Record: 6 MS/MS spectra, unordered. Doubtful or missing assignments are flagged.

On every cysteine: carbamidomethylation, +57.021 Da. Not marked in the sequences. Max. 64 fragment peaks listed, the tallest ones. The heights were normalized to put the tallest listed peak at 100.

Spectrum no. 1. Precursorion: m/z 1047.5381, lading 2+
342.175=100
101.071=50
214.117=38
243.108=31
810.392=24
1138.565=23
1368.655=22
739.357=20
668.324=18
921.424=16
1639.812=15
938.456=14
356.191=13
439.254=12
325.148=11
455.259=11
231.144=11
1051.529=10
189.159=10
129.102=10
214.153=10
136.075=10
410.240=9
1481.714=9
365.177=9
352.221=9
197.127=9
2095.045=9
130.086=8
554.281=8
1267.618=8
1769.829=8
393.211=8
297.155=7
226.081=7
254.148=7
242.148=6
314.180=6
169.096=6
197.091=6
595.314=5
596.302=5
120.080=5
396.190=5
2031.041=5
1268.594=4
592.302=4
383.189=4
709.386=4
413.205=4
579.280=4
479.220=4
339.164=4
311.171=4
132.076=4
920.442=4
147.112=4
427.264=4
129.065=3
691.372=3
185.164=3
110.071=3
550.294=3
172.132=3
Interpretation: unknown

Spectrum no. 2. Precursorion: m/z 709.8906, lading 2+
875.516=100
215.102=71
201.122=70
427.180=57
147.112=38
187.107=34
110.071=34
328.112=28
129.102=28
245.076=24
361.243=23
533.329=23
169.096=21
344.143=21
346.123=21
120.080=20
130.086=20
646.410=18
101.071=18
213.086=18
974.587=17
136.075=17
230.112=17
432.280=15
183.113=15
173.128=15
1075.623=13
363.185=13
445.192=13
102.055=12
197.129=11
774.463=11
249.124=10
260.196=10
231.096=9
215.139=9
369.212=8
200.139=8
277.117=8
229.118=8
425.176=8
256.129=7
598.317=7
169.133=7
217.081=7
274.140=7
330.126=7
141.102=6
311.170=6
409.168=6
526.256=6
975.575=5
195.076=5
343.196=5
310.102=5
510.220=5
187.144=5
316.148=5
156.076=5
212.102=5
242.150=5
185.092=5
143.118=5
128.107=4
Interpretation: unknown

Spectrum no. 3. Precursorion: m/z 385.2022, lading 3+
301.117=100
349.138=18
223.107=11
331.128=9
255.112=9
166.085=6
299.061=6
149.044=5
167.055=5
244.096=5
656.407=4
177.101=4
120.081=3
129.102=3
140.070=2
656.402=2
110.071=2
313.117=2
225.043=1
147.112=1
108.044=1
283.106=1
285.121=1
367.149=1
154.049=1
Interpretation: no confident match

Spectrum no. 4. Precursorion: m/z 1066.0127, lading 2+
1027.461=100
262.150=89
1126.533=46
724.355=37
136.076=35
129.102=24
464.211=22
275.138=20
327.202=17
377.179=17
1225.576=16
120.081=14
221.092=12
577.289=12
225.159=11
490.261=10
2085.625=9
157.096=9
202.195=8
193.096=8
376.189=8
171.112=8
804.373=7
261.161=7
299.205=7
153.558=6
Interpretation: AVGGLRPQLGYSNDYYDSR
Estimated probability: 60%
Also possible: none in contention
Ions assigned: y2 = 262.15, imm Y = 136.08, int. VGGL = 327.20, y3 = 377.18, b2 = 171.11

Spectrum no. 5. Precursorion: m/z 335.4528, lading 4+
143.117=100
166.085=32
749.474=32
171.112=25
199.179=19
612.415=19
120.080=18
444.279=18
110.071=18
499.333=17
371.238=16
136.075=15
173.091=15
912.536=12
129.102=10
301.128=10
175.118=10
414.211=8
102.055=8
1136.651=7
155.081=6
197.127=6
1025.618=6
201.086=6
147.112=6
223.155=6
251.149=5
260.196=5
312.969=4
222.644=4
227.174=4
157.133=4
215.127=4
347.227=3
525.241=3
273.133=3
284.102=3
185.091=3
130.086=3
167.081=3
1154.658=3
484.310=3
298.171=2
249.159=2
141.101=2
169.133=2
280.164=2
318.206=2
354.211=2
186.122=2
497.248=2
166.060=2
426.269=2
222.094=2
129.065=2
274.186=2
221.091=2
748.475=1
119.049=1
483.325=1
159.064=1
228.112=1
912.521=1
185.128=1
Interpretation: unknown

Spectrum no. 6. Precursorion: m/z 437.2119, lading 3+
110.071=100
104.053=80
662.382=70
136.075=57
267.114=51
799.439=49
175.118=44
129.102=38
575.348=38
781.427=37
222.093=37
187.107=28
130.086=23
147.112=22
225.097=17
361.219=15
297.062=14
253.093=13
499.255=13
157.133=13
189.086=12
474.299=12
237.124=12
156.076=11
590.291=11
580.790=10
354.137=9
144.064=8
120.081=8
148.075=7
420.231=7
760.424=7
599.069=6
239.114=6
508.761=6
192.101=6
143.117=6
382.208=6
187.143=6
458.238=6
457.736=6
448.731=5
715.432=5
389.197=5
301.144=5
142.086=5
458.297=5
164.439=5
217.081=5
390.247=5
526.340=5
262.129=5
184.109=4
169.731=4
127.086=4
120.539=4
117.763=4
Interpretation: MYTDHSTLSVR
Estimated probability: 98%
Also possible: none in contention
Monoisotopic mass: 1308.6132 Da | Cleavages seen: 7 of 10 | Stretches of unproven order: M1-T3, S9-V10
Ions assigned: imm H = 110.07, imm M = 104.05, y6 = 662.38, imm Y = 136.08, a2 = 267.11, y7 = 799.44, y1 = 175.12, y5 = 575.35, y7-18 = 781.43, int. SV = 187.11, int. HS = 225.10, y3 = 361.22, int. DH = 253.09, y9-18^2 = 499.26, int. ST = 189.09, y4 = 474.30, y10-18^2 = 580.79, int. TDH = 354.14, y8^2 M+1 = 458.24, y8^2 = 457.74, y8-18^2 = 448.73, int. TD = 217.08

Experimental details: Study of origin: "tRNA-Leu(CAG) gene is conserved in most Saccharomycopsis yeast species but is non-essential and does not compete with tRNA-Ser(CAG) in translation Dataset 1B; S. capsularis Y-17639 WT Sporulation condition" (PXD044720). The material is from Saccharomycopsis capsularis. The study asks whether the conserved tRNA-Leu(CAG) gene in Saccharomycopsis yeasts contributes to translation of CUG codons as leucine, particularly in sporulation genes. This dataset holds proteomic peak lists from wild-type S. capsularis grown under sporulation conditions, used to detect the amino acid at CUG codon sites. Digestion enzyme: trypsin. Instrument | Q Exactive. Peaks come from MaxQuant's processed lists, in which most multiply charged fragments are given as 1+.